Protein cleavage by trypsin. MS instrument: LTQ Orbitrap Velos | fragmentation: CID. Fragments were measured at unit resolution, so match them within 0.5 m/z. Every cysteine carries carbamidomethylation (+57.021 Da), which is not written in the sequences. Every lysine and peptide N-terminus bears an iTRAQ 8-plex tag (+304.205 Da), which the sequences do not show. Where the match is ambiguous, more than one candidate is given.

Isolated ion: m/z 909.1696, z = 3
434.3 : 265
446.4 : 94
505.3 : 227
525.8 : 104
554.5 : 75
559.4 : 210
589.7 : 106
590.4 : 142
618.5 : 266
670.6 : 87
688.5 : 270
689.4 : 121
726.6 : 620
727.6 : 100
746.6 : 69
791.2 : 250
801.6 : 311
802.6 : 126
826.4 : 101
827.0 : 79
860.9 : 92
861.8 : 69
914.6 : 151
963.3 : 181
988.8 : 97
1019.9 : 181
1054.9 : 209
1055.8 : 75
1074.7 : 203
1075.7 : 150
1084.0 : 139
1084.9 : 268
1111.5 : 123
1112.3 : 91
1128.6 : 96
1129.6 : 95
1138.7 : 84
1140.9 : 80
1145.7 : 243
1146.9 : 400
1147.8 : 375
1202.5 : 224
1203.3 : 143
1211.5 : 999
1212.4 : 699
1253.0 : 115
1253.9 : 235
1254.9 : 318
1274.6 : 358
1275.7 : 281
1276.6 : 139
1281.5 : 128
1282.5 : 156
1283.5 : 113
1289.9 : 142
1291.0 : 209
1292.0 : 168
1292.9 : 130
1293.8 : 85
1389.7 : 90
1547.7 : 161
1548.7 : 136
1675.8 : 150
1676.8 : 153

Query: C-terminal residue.
The residue is arginine (R).

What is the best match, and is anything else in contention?
1. EAIKGAGTDEACLIEILASR [secure]

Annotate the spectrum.
446.4: y4+; 559.4: y5+; 688.5: y6+; 801.6: y7+; 914.6: y8+; 1074.7: y9+; 1145.7: y10+; 1274.6: y11+; 1389.7: y12+; 1547.7: y14+; 1054.9: y17++; 1111.5: y18++; 1146.9: y19++; 434.3: b1+; 505.3: b2+; 618.5: b3+; 554.5: b5++; 726.6: b9++; 791.2: b10++; 826.4: b11++; 963.3: b13++; 1019.9: b14++; 1084.0: b15++; 1140.9: b16++; 590.4: a3+; 689.4: y6+ M+1; 802.6: y7+ M+1; 1075.7: y9+ M+1; 1275.7: y11+ M+1; 1548.7: y14+ M+1